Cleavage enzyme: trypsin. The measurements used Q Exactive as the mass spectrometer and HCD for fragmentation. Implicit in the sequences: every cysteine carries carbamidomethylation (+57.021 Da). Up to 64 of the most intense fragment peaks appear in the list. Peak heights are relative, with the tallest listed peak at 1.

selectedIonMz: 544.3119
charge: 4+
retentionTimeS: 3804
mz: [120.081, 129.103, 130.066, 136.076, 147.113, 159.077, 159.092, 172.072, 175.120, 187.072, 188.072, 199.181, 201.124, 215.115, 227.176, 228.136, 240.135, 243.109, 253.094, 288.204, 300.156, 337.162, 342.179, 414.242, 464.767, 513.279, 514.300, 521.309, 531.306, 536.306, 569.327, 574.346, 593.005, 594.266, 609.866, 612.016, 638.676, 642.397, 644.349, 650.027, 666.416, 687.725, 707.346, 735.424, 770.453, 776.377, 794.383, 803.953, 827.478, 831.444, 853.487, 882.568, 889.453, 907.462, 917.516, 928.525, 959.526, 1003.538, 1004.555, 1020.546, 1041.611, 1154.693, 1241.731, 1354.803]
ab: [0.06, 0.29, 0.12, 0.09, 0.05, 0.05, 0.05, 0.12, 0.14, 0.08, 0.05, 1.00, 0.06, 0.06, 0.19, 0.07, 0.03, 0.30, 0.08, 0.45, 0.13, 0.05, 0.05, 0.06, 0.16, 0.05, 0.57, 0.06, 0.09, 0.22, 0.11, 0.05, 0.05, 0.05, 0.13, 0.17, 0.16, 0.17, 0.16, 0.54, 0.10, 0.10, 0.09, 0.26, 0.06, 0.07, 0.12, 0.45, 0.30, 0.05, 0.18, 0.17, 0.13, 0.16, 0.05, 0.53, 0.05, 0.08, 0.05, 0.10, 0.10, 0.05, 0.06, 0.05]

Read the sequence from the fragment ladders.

Precursor m/z 544.3119 at 4+ works out to 2173.218 Da neutral mass.

For the y series, read from the C-terminus and start from water plus a proton (19.018):
y1 175.120: +156.102 = R
y2 288.204: +113.084 = L/I
y4 514.300: +226.096 = a gap that could be E + P
y5 642.397: +128.097 = K
y6 770.453: +128.056 = Q
y7 827.478: +57.025 = G
y8 928.525: +101.047 = T
y9 1041.611: +113.086 = L/I
y10 1154.693: +113.082 = L/I
y11 1241.731: +87.038 = S
y12 1354.803: +113.072 = L/I
Intact peptide (MH+) less the final y ion: 819.42 = a stretch of undetermined residues

Starting from a proton (1.007), the b series reads from the N-terminus:
b2 227.176: +226.169 = a mass that would fit L/I + L/I
b(n) 1020.546: +793.370 = a stretch of undetermined residues

From b 227.176, y 1354.803 and the neutral mass: 593.25 = a stretch of undetermined residues

Reading, N- to C-terminus: [226.169][593.25]LSLLTGQK[226.096]LR (unresolved stretches are given as masses). Any L could be I.

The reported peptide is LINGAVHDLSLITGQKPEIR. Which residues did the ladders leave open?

226.169 = LI (calculated 226.168)
593.25 = NGAVHD (calculated 593.256)
226.096 = PE (calculated 226.095)
Whole peptide: calculated 2173.222 Da, measured 2173.218.

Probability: 99%
Interpreted peaks: {"199.181": "a2", "514.300": "y4", "650.027": "y18^3+", "928.525": "y8", "288.204": "y2", "803.953": "y14^2+", "827.478": "y7", "243.109": "int(NGA)", "735.424": "y13^2+", "536.306": "y14^3+", "227.176": "b2", "853.487": "y15^2+", "642.397": "y5", "612.016": "y17^3+", "464.767": "y8^2+", "175.120": "y1", "172.072": "int(NG)", "569.327": "y15^3+", "687.725": "y19^3+", "1020.546": "b10", "1041.611": "y9", "253.094": "int(HD)", "228.136": "int(IN)", "770.453": "y6", "521.309": "y9^2+", "414.242": "y7^2+", "1241.731": "y11", "201.124": "int(LS)", "159.077": "int(TG)", "342.179": "int(NGAV)", "917.516": "y17^2+", "1354.803": "y12", "1154.693": "y10", "593.005": "y16^3+"}